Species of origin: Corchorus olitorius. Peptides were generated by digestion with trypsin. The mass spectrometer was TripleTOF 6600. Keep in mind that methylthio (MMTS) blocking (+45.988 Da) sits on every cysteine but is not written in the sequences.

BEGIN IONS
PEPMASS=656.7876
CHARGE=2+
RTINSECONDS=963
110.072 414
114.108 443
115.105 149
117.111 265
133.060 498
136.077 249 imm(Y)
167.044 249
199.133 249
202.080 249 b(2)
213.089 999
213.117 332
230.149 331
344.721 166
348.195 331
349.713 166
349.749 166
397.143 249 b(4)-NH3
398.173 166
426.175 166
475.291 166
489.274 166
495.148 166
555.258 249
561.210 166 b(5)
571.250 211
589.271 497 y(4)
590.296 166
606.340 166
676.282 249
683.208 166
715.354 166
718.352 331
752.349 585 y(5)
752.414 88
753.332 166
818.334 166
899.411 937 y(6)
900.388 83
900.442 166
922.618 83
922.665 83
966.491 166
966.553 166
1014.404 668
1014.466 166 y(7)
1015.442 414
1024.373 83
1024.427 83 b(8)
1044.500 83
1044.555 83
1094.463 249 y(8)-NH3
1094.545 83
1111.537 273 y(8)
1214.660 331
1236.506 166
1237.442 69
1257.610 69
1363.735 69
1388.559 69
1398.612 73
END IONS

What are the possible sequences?
SNPDFYNWNR (99%)